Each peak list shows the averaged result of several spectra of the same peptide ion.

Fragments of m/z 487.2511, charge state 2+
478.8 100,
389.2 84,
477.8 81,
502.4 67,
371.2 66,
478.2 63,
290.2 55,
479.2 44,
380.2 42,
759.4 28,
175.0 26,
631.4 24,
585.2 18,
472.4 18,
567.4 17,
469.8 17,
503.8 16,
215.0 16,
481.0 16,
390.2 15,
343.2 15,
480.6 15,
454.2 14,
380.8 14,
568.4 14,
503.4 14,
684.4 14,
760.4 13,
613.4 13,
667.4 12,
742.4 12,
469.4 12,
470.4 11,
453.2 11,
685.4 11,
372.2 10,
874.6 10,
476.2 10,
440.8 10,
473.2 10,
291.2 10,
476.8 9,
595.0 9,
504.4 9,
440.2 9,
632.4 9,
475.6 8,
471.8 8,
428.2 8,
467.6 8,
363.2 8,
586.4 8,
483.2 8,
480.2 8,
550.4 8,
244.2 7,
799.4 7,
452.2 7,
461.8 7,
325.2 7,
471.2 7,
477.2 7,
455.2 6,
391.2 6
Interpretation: VDQELVDR
Reliability: almost certain, 99%
Modified residues: none; Calculated monoisotopic mass: 972.4876 Da; Species: Danio rerio
Assignments:
478.8 100 [?],
389.2 84 [y_3],
477.8 81 [prec-H2O(2+)],
502.4 67 [y_4],
371.2 66 [y_3-H2O or y_6-H2O(2+)],
478.2 63 [?],
290.2 55 [y_2],
479.2 44 [?],
380.2 42 [y_6(2+)],
759.4 28 [y_6],
175.0 26 [y_1],
631.4 24 [y_5],
585.2 18 [b_5],
472.4 18 [b_4],
567.4 17 [?],
469.8 17 [?],
503.8 16 [?],
215.0 16 [b_2],
481.0 16 [?],
390.2 15 [y_3 M+1],
343.2 15 [b_3],
480.6 15 [?],
454.2 14 [b_4-H2O],
380.8 14 [?],
568.4 14 [?],
503.4 14 [y_4 M+1],
684.4 14 [b_6],
760.4 13 [y_6 M+1],
613.4 13 [?],
667.4 12 [b_6-NH3],
742.4 12 [y_6-NH3],
469.4 12 [?],
470.4 11 [?],
453.2 11 [?],
685.4 11 [?],
372.2 10 [?],
874.6 10 [y_7],
476.2 10 [?],
440.8 10 [?],
473.2 10 [?],
291.2 10 [?],
476.8 9 [?],
595.0 9 [?],
504.4 9 [?],
440.2 9 [?],
632.4 9 [y_5 M+1],
475.6 8 [?],
471.8 8 [?],
428.2 8 [?],
467.6 8 [?],
363.2 8 [?],
586.4 8 [?],
483.2 8 [?],
480.2 8 [?],
550.4 8 [?],
244.2 7 [?],
799.4 7 [b_7],
452.2 7 [?],
461.8 7 [?],
325.2 7 [b_3-H2O],
471.2 7 [?],
477.2 7 [?],
455.2 6 [?],
391.2 6 [?]

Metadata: The sample analysed here came from Danio rerio. How were the ions fragmented? By CID. The fragment scans are low resolution (about ±0.5 m/z).